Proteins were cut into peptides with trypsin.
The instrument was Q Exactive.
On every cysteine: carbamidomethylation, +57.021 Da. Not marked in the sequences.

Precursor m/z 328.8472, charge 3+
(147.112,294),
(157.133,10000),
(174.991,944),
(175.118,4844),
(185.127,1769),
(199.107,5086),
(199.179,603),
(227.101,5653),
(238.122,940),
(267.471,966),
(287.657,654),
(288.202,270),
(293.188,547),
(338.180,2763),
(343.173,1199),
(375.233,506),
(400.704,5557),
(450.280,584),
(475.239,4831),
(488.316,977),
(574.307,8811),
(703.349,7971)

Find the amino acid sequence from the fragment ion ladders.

Precursor m/z 328.8472 at 3+ works out to 983.520 Da neutral mass.

y series, read from the C-terminus, beginning at water plus a proton (19.018):
y1 175.118: +156.100 = R
y2 338.180: +163.062 = Y
y3 475.239: +137.059 = H
y4 574.307: +99.068 = V
y5 703.349: +129.042 = E
From the final y ion to the whole peptide (MH+): 281.18 = unidentified residues

Reading, N- to C-terminus: [281.18]EVHYR (unresolved stretches are given as masses).

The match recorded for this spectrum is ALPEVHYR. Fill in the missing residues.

281.18 = ALP (calculated 281.174)
Calculated mass 983.519 Da; observed 983.520 Da.

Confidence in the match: almost certain
Peak assignments: 175.118 y1+, 338.180 y2+, 475.239 y3+, 238.122 y3++, 574.307 y4+, 287.657 y4++, 703.349 y5+, 400.704 y6++, 267.471 y6+++, 185.127 b2+, 343.173 y5-H2O++, 157.133 a2+, 199.107 int PE-CO, 227.101 int PE